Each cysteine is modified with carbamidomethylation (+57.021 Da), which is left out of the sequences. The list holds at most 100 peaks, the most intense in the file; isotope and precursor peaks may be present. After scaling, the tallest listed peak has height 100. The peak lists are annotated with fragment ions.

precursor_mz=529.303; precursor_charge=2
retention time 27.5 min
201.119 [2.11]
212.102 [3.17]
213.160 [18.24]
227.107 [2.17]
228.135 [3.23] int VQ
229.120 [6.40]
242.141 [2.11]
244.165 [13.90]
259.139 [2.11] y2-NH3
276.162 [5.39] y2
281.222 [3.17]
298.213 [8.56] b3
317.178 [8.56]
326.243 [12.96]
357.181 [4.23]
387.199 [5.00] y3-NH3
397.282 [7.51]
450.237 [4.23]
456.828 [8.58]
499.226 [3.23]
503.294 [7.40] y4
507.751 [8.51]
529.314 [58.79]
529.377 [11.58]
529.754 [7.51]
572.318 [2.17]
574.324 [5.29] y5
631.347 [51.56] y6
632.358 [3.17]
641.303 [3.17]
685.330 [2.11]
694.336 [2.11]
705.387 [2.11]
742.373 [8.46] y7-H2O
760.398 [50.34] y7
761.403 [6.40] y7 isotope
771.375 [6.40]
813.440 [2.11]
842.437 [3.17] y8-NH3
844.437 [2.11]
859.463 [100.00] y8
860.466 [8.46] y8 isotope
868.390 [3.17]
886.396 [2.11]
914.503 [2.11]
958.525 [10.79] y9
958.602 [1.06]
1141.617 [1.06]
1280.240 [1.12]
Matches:
* VVVEGAVQTR	99%
Theoretical neutral mass: 1056.5928 Da | Bond coverage: 7 of 9 | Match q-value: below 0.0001 | Protein: Uncharacterized protein (A0A8K9Y6B4) | Location: 273-282 | Protein's organism: Oncorhynchus mykiss

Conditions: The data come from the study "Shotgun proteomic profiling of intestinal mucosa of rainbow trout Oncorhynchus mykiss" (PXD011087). Taxon: Oncorhynchus mykiss. Conditions of this sample: material: posterior intestinal mucosa; treatment: Yersinia ruckeri biotype 2 (A7959-11) bath exposure; time: 3 days post exposure; extract: FASP tryptic digest. Digestion of the proteins employed trypsin. Measurements were performed with TripleTOF 5600 as the instrument.